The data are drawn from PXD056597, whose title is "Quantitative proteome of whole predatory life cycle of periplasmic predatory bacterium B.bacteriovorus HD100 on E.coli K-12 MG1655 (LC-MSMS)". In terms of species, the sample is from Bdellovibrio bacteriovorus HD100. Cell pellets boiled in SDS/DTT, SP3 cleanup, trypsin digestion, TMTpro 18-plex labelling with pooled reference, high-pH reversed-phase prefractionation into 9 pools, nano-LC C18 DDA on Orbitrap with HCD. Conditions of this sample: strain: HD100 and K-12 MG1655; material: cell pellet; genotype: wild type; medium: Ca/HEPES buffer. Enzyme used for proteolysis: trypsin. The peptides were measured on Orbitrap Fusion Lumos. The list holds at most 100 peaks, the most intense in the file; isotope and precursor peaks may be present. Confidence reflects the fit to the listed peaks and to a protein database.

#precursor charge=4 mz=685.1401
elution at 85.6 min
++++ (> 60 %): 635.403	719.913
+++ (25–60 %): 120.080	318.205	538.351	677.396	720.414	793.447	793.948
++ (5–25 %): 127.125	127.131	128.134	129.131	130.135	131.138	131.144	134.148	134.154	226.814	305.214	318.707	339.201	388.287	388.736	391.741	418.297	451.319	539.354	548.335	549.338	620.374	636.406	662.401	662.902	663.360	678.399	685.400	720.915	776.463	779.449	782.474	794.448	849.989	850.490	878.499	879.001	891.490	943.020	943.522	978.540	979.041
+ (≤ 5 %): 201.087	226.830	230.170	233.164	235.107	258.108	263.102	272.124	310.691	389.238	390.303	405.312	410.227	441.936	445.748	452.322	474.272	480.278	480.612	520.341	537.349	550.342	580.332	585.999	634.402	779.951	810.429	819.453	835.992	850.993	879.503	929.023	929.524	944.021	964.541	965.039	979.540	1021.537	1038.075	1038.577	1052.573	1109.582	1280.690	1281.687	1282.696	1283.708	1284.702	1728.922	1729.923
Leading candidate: (tmtpro)-IMAGVDK(tmtpro)DFLGEAFPSK(tmtpro)
Probability: 0.99
PTMs: a TMTpro tag on the N-terminus, a TMTpro tag on K7 and a TMTpro tag on K17
Formula: C107[13C]21H204N22[15N]6O34S
Calculated monoisotopic mass: 2736.5342 Da
Intensity explained: 88%
Bond coverage: 16 of 16
Source protein: Energy-dependent translational throttle protein EttA (ettA, Q6MNC7)
Position in protein: 52-68
Protein's organism: Bdellovibrio bacteriovorus
Measured neutral mass: 2736.531 Da
Fragment annotation: 120.080 (imm F), 127.125 (reporter), 127.131 (reporter), 128.134 (reporter), 129.131 (reporter), 130.135 (reporter), 131.138 (reporter), 131.144 (reporter), 134.148 (reporter), 134.154 (reporter), 201.087 (int. EA), 235.107 (int. DF-CO), 258.108 (int. GEA), 263.102 (int. DF), 272.124 (int. GVD), 305.214 (whole tag), 318.205 (y3++), 318.707 (y3++ isotope), 390.303 (a1), 391.741 (y4++), 418.297 (b1), 451.319 (y1), 452.322 (y1 isotope), 520.341 (y2-H2O), 538.351 (y2), 539.354 (y2 isotope), 548.335 (int. DK(tmtpro)), 549.338 (b2), 550.342 (b2 isotope), 620.374 (b3), 635.403 (y3), 636.406 (y3 isotope), 662.401 (b7++), 662.902 (b7++ isotope), 663.360 (int. DK(tmtpro)D), 677.396 (b4), 678.399 (b4 isotope), 719.913 (b8++), 720.414 (b8++ isotope), 720.915 (b8++ 2nd isotope), 776.463 (b5), 782.474 (y4), 793.447 (b9++), 793.948 (b9++ isotope), 794.448 (b9++ 2nd isotope), 810.429 (int. DK(tmtpro)DF), 849.989 (b10++), 850.490 (b10++ isotope), 850.993 (b10++ 2nd isotope), 878.499 (b11++), 879.001 (b11++ isotope), 879.503 (b11++ 2nd isotope), 891.490 (b6), 943.020 (b12++), 943.522 (b12++ isotope), 944.021 (b12++ 2nd isotope), 964.541 (y6-H2O), 978.540 (b13++), 979.041 (b13++ isotope), 979.540 (b13++ 2nd isotope)